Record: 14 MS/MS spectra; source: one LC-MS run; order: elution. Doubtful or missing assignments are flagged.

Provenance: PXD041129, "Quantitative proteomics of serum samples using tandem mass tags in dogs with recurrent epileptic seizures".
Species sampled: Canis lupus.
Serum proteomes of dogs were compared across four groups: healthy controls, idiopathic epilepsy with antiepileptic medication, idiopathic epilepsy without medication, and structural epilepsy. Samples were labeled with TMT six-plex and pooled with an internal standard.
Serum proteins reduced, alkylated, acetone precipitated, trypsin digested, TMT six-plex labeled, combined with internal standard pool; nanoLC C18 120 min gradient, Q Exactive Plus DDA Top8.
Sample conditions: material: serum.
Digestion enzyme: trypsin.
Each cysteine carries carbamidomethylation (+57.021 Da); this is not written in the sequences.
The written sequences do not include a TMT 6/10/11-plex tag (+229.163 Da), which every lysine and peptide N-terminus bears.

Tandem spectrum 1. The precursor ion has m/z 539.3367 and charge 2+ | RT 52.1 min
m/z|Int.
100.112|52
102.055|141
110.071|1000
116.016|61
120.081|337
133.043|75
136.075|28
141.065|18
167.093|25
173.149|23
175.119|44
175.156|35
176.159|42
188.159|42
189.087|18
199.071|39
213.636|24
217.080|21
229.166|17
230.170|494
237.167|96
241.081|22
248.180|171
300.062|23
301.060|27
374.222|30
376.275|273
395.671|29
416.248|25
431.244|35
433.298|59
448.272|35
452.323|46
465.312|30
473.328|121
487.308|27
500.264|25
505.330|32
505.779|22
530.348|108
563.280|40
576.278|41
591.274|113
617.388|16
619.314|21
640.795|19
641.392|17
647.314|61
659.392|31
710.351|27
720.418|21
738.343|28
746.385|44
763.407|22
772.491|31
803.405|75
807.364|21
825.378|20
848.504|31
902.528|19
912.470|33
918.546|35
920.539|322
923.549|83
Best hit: SGLSAGK
Estimated probability: 0.45
Not ruled out: GSLSAGK, 0.40
Different peptides fit this precursor.
Fragment assignments (best match):
230.170	cleaved tag
376.275	y1
433.298	y2
374.222	b2
487.308	b3

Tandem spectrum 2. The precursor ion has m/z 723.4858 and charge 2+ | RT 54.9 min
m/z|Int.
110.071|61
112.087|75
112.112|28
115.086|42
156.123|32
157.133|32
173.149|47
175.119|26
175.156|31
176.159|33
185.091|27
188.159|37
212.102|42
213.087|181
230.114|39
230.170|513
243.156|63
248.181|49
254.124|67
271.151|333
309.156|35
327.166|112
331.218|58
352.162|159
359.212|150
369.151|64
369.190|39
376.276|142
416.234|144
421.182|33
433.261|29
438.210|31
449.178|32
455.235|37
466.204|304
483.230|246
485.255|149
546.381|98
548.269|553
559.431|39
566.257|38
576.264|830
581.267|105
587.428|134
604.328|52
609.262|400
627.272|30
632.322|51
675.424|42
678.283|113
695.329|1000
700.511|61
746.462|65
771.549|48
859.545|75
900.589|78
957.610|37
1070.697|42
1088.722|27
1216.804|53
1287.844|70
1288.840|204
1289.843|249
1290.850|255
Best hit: KLAEGLK
Estimated probability: 0.90
Mods: only the fixed ones
Mass error: -1.1 ppm
Fragment assignments:
230.170	cleaved tag
376.276	y1
587.428	b1
546.381	y3
900.589	b4
859.545	y6
746.462	y5
700.511	b2
771.549	b3
1070.697	b6
675.424	y4
559.431	a1
957.610	b5

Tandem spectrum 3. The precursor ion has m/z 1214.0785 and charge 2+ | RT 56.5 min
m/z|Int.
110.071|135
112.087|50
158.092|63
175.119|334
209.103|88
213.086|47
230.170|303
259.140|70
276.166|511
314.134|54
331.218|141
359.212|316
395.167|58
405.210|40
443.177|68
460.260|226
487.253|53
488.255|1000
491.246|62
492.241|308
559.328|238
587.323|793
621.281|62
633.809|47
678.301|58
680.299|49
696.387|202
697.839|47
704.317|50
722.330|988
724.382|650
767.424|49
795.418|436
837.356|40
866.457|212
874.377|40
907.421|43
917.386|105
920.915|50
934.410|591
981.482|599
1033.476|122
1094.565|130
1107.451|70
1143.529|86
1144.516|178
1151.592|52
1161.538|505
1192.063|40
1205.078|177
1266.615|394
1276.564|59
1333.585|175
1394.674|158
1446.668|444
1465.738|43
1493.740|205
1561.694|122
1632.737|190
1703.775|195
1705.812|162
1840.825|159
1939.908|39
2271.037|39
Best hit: EEVHAADLGDQVPDTESETR
Estimated probability: 0.99
Mods: only the fixed ones
Mass error: +1.0 ppm
Fragment assignments:
488.255	b2
722.330	y6
587.323	b3
724.382	b4
981.482	b7
934.410	y8
276.166	y2
1161.538	y10
1446.668	y13
795.418	b5
1266.615	b10
175.119	y1
359.212	b1
492.241	y4
230.170	cleaved tag
559.328	a3
460.260	a2
866.457	b6
1493.740	b12
696.387	a4
1703.775	y16
1632.737	y15
1144.516	y10-NH3
1205.078	precursor-H2O++
1333.585	y12
1705.812	b14
1840.825	y17
1394.674	b11
331.218	a1
110.071	imm. H
1094.565	b8
1561.694	y14
1033.476	y9
917.386	y8-NH3
209.103	internal HA
1143.529	y10-H2O
259.140	y2-NH3
443.177	internal PDTE
158.092	y1-NH3
621.281	y5
1276.564	y11
395.167	internal HAAD
314.134	internal PDT
1151.592	b9
704.317	y6-H2O
112.087	imm. R-NH3
920.915	y17++
767.424	a5
633.809	b10++
697.839	b11++
213.086	internal PD
1465.738	a12
405.210	y3
837.356	y7
1939.908	y18

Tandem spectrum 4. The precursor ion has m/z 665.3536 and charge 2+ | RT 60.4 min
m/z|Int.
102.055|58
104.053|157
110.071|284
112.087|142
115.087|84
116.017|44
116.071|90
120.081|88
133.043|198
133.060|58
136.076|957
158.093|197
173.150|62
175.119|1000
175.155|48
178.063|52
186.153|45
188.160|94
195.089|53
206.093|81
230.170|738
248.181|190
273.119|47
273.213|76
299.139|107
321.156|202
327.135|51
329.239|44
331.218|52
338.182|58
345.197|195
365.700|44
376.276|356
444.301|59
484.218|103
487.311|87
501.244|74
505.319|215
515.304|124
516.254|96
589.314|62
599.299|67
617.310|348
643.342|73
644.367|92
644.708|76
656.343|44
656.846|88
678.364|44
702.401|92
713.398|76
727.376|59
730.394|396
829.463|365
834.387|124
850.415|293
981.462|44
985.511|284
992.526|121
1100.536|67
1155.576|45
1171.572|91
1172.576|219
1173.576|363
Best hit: DGNTLVYYR
Estimated probability: 0.99
Mods: only the fixed ones
Mass error: -0.1 ppm
Fragment assignments:
175.119	y1
136.076	imm. Y
230.170	cleaved tag
730.394	b5
829.463	b6
617.310	b4
985.511	y8
321.156	y2-NH3
158.093	y1-NH3
345.197	b1
112.087	imm. R-NH3
992.526	b7
299.139	internal YY-CO
484.218	y3-NH3
702.401	a5
656.846	precursor-NH3++
713.398	y5
501.244	y3
599.299	b4-H2O
589.314	a4
338.182	y2
327.135	internal YY
273.119	internal GNT
656.343	precursor-H2O++

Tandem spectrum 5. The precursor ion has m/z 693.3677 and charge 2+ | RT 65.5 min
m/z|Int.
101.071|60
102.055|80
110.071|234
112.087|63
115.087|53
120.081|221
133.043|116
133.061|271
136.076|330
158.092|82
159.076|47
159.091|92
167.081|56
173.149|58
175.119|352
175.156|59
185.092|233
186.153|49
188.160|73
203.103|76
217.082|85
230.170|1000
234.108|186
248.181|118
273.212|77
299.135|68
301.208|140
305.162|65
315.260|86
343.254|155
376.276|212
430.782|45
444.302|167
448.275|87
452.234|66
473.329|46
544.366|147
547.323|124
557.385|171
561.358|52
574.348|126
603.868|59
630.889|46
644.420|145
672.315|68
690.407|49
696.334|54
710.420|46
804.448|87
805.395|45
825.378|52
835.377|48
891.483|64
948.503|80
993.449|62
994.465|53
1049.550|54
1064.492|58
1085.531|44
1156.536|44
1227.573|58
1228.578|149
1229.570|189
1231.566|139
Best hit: AFLECCK
Estimated probability: 0.90
Mods: only the fixed ones
Mass error: -2.9 ppm
Fragment assignments:
230.170	cleaved tag
120.081	imm. F
376.276	y1
301.208	b1
133.043	imm. C(cam)
448.275	b2
102.055	imm. E
273.212	a1
696.334	y3
825.378	y4
561.358	b3
690.407	b4
1085.531	y6

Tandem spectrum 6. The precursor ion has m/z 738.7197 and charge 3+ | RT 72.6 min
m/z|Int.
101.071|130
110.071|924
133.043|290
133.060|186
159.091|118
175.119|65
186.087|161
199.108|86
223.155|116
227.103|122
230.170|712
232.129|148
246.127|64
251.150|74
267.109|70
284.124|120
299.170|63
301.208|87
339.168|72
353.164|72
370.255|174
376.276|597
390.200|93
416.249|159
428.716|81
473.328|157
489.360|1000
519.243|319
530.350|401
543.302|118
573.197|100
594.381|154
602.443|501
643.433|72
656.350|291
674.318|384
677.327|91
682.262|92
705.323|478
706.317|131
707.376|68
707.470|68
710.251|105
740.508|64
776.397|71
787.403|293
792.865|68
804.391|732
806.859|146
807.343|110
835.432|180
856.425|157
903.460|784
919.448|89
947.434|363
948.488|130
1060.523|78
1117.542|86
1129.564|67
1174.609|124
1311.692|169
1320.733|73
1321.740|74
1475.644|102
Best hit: CEWVVPEGCEHILK
Estimated probability: 0.99
Mods: only the fixed ones
Mass error: -0.3 ppm
Fragment assignments:
489.360	y2
110.071	imm. H
903.460	b5
804.391	b4
230.170	cleaved tag
376.276	y1
602.443	y3
705.323	b3
519.243	b2
656.350	y9++
133.043	imm. C(cam)
370.255	y4++
1311.692	y9
806.859	b11++
227.103	internal PE
284.124	internal PEG
543.302	y7++
159.091	imm. W
223.155	internal HI-CO
710.251	internal PEGCEH
1475.644	b10
573.197	internal PEGCE
390.200	b1
677.327	a3
199.108	internal PE-CO
251.150	internal HI
776.397	a4
267.109	internal EH
1129.564	b7

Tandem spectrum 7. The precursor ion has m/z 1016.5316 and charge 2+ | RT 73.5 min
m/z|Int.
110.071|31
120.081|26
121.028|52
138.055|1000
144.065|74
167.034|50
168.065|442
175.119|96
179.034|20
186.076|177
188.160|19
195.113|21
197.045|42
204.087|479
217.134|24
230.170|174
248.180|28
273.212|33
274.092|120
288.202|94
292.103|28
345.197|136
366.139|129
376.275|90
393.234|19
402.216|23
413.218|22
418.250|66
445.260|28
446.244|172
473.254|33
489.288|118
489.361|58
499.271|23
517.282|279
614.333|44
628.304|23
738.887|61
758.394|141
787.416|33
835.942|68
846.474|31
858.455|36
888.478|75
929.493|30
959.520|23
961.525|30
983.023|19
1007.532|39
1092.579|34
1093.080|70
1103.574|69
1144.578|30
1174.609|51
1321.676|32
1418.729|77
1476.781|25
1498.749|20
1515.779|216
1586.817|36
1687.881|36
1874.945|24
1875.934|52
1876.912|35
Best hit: DTAPPFAGSAPSSSLELR
Estimated probability: 0.99
Mods: only the fixed ones
Mass error: +0.5 ppm
Fragment assignments:
517.282	b3
1515.779	y15
230.170	cleaved tag
446.244	b2
758.394	y15++
345.197	b1
489.288	a3
175.119	y1
288.202	y2
1418.729	y14
888.478	y8
1103.574	y11
418.250	a2
1174.609	y12
614.333	b4
1007.532	precursor-H2O++
858.455	b6
1586.817	y16
1321.676	y13
1144.578	b10
929.493	b7
120.081	imm. F
959.520	y9
499.271	b3-H2O
413.218	internal APPF
1498.749	y15-NH3

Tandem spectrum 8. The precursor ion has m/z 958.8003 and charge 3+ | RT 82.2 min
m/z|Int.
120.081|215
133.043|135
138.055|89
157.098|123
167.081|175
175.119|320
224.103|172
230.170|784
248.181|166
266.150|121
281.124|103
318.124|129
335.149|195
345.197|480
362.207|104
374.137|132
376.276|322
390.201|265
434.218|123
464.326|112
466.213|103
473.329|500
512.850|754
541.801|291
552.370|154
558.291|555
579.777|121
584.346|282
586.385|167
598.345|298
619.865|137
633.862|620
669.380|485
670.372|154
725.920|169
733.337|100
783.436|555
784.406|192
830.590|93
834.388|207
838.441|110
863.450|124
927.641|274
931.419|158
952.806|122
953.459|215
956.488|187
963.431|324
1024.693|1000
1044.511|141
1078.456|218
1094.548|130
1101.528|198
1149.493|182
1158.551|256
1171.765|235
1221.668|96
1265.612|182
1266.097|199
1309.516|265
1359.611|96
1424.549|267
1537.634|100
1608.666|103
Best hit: DWRPALNLAALDCADETNNAVCR
Estimated probability: 0.99
Mods: only the fixed ones
Mass error: +1.4 ppm
Fragment assignments:
230.170	cleaved tag
633.862	b9++
783.436	b12++
669.380	b10++
345.197	b1
963.431	y8
175.119	y1
598.345	b8++
541.801	b7++
1424.549	y12
1309.516	y11
1078.456	y9
834.388	y7
335.149	y2
956.488	b15++
1149.493	y10
1265.612	y22++
725.920	b11++
133.043	imm. C(cam)
318.124	y2-NH3
863.450	b13++
434.218	y3
952.806	precursor-H2O+++
838.441	b5-NH3
1608.666	y14
1537.634	y13
733.337	y6
Probable second peptide in the scan: CPAPEM[Oxidation]LGGPSVFIFPPKPK/3 at m/z 958.21, with y1 376.276, y2 473.329, b3 558.291, y3 830.590, y4 927.641, b6 931.419, y5 1024.693, b7 1044.511, b8 1101.528, b9 1158.551, y6 1171.765

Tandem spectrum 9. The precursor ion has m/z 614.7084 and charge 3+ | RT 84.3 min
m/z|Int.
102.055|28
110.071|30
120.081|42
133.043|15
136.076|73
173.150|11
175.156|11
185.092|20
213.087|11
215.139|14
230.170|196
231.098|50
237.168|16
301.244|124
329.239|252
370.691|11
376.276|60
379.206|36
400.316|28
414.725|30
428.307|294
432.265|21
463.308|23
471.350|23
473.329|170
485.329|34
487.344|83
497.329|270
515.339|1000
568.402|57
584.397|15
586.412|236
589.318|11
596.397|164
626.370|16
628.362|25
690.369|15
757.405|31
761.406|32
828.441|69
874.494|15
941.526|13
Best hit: GLNNEALTTLLPK
Estimated probability: 0.99
Mods: only the fixed ones
Mass error: +0.3 ppm
Fragment assignments:
586.412	y3
230.170	cleaved tag
473.329	y2
828.441	b6
376.276	y1
568.402	y3-H2O
757.405	b5
102.055	imm. E
628.362	b4
237.168	y2++
941.526	b7

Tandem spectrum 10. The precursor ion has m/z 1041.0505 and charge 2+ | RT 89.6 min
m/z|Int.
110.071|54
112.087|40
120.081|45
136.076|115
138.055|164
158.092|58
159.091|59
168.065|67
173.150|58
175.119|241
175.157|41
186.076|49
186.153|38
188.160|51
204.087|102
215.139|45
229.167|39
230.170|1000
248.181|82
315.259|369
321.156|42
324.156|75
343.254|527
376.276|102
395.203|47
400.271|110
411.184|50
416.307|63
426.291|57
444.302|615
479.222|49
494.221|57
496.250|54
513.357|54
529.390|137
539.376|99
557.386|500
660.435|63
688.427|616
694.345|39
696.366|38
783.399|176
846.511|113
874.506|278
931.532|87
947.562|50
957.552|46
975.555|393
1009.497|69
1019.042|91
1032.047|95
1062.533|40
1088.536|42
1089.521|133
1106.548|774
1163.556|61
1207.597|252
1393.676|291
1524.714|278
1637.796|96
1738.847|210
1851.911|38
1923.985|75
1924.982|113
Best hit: ITIMWTPPESTVTGYR
Estimated probability: 0.99
Mods: only the fixed ones
Mass error: -0.1 ppm
Fragment assignments:
230.170	cleaved tag
1106.548	y10
688.427	b4
444.302	b2
343.254	b1
557.386	b3
975.555	b6
315.259	a1
1393.676	y12
874.506	b5
1524.714	y13
1207.597	y11
175.119	y1
1738.847	y15
783.399	y7
529.390	a3
1089.521	y10-NH3
136.076	imm. Y
846.511	a5
539.376	b3-H2O
1637.796	y14
1032.047	precursor-H2O++
324.156	internal PPE
1009.497	y9
660.435	a4
416.307	a2
159.091	imm. W
158.092	y1-NH3
426.291	b2-H2O
496.250	y4
947.562	a6
411.184	internal PPES
479.222	y4-NH3
395.203	y3
957.552	b6-H2O
215.139	internal TI
321.156	y2-NH3
1088.536	y10-H2O
112.087	imm. R-NH3
696.366	y6

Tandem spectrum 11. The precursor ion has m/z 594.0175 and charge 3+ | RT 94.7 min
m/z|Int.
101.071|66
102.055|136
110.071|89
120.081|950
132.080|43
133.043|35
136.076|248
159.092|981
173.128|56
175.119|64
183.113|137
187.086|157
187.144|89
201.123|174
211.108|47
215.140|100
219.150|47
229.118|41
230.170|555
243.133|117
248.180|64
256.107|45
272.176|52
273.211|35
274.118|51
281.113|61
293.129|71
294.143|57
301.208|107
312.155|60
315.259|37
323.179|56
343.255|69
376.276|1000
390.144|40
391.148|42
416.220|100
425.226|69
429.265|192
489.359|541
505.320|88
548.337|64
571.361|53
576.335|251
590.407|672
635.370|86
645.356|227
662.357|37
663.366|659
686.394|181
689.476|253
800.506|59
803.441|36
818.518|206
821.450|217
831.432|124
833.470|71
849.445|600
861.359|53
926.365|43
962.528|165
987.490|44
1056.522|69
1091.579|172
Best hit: AQFSWIEVTLK
Estimated probability: 0.99
Mods: only the fixed ones
Mass error: -1.7 ppm
Fragment assignments:
376.276	y1
159.092	imm. W
120.081	imm. F
590.407	y3
663.366	b4
849.445	b5
230.170	cleaved tag
489.359	y2
689.476	y4
576.335	b3
645.356	b4-H2O
821.450	a5
818.518	y5
429.265	b2
201.123	internal VT
1091.579	b7
962.528	b6
183.113	internal VT-H2O
102.055	imm. E
831.432	b5-H2O
243.133	internal IE
301.208	b1
215.140	internal TL
187.144	internal TL-CO
635.370	a4
101.071	imm. Q
548.337	a3
800.506	y5-H2O
173.128	internal VT-CO
274.118	internal SW
211.108	internal EV-H2O
256.107	internal SW-H2O
229.118	internal EV
273.211	a1

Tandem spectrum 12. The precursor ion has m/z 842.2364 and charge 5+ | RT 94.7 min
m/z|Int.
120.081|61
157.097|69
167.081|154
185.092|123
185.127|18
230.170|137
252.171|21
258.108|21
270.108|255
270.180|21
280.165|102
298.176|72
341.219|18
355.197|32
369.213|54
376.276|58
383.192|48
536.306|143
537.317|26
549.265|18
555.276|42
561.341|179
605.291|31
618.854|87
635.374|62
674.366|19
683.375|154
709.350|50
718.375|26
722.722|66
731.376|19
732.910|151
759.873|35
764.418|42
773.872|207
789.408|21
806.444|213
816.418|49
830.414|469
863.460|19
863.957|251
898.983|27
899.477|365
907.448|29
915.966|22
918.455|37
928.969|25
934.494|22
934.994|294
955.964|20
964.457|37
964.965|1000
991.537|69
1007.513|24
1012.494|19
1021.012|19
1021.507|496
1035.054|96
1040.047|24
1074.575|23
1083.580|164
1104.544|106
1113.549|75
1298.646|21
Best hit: SQCLAEVERDELPGDLPSLAADFVEDKEVCK
Estimated probability: 0.99
Mods: only the fixed ones
Mass error: +0.5 ppm
Fragment assignments:
964.965	b15++
1021.507	b16++
830.414	b12++
899.477	y11++
934.994	y12++
270.108	internal PGD
863.957	y10++
806.444	y9++
773.872	b11++
561.341	y5++
1083.580	y15++
167.081	internal PS-H2O
683.375	y7++
732.910	y8++
536.306	y2
230.170	cleaved tag
185.092	internal PS
1104.544	b18-H2O++
280.165	internal LPS-H2O
1035.054	y14++
618.854	y6++
1113.549	b18++
298.176	internal LPS
991.537	y13++
157.097	internal PS-CO
722.722	y15+++
635.374	y3
120.081	imm. F
376.276	y1
369.213	internal PSLA
709.350	b10++
383.192	internal LPGD
764.418	y4
555.276	internal PSLAAD
918.455	b6
605.291	b3
907.448	b14++
718.375	b4
1074.575	y15-H2O++
1298.646	b22++
258.108	internal AAD
789.408	b5
955.964	b15-H2O++
1012.494	b16-H2O++
731.376	internal EDKE
674.366	y7-H2O++
185.127	internal LA

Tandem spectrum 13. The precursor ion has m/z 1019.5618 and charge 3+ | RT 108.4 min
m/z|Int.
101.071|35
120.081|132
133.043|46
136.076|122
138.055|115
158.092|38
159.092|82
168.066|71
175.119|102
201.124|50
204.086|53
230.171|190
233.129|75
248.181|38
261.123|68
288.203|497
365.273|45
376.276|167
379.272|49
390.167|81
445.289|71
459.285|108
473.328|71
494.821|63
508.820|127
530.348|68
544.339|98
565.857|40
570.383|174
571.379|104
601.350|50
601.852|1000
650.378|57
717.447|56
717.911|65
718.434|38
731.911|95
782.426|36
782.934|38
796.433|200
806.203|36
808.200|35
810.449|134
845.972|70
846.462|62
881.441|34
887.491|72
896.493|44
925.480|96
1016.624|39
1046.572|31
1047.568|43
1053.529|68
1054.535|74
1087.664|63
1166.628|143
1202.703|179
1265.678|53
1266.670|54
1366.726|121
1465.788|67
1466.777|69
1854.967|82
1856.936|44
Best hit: KGICVADPYEVTVLQDFFIDLR
Estimated probability: 0.90
Mods: only the fixed ones
Mass error: +5.8 ppm
Fragment assignments:
601.852	b7++
288.203	y2
796.433	b10++
230.171	cleaved tag
1202.703	b7
1166.628	y9
810.449	y6
120.081	imm. F
508.820	b5++
136.076	imm. Y
1366.726	y11
459.285	b4++
175.119	y1
544.339	b6++
925.480	y7
731.911	b9++
1854.967	y15
390.167	internal PYE
233.129	internal PY-CO
1054.535	y8 isotope
887.491	b12-H2O++
845.972	b11++
261.123	internal PY
1053.529	y8
1465.788	y12
1087.664	b6
650.378	b8++
1265.678	y10
201.124	internal VT
379.272	b3++
133.043	imm. C(cam)
896.493	b12++
1016.624	b5
158.092	y1-NH3
101.071	imm. Q

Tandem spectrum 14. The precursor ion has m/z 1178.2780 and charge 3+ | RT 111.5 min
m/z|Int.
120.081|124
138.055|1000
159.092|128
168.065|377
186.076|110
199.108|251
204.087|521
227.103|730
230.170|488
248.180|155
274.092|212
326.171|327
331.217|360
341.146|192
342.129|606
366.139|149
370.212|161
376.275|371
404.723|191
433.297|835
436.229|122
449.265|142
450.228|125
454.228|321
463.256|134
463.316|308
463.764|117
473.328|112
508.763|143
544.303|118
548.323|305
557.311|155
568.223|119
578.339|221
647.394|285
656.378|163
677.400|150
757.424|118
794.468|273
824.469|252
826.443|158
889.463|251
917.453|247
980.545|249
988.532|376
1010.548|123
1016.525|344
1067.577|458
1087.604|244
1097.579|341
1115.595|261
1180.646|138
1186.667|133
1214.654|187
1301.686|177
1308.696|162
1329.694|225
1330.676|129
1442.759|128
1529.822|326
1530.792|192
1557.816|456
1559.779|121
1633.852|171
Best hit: TPEVTCVVVDLDPEDPEVQISWFVDGK selected as M+1
Estimated probability: 0.90
Mods: only the fixed ones
Fragment assignments:
433.297	y2
342.129	internal DPE
230.170	cleaved tag
1067.577	y7
1557.816	b12
988.532	a7
376.275	y1
331.217	b1
1016.525	b7
1097.579	b8-H2O
326.171	internal PEV
454.228	internal PEVQ
548.323	y3
647.394	y4
794.468	y5
1115.595	b8
889.463	a6
980.545	y6
917.453	b6
1087.604	a8
1329.694	b10
1214.654	b9
1301.686	a10
1633.852	y12
656.378	b4
1308.696	y9
557.311	b3
1180.646	y8
1186.667	a9
1442.759	b11
159.092	imm. W
120.081	imm. F
568.223	internal PEDPE
757.424	b5